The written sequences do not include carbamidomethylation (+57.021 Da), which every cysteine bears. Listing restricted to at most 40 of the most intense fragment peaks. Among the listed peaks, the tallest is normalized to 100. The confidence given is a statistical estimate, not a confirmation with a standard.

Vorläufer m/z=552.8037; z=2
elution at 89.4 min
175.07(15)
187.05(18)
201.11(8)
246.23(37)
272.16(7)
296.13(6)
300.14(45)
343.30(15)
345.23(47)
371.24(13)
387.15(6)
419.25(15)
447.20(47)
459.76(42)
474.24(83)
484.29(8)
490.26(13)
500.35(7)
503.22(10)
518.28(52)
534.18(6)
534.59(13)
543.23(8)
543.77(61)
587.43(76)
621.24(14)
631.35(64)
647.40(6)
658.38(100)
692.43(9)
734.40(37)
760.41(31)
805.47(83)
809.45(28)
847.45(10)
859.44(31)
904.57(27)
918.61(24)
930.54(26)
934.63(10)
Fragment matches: y1 (175.07), y2 (246.23), y3 (345.23), y4 (474.24), y5 (587.43), y6 (658.38), y7 (805.47), y8 (918.61), y8^2 (459.76), b2 (187.05), b3 (300.14), b4 (447.20), b5 (518.28), b6 (631.35), b7 (760.41), b8 (859.44), b9 (930.54), b5-H2O (500.35), a3 (272.16), a4 (419.25), a5 (490.26), parent-H2O^2 (543.77)
Peptide: GELFALEVAR (almost certain)
Mods: none; Molecular formula: C50H81N13O15; Monoisotopic mass: 1103.5975 Da; Precursor mass error: -4.2 ppm; Backbone bonds with an ion: 8 of 9; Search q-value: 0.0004; From protein: Mg-protoporphyrin IX chelatase (AB1Y20_000090, A0AB34K4W5); Position in protein: 370-379; Neutral mass: 1103.593 Da

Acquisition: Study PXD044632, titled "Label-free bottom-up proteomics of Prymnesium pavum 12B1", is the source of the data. The sample analysed here came from Prymnesium parvum. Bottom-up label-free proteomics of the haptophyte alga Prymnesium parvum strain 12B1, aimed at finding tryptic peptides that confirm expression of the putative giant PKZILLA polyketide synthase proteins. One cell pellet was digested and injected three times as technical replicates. Sample conditions: strain: 12B1; material: lyophilized cell pellet; extract: tryptic peptides (urea/SDS lysate). Protease: trypsin. How were the spectra acquired? On Orbitrap Fusion, using CID. The fragment scans are low resolution (about ±0.5 m/z).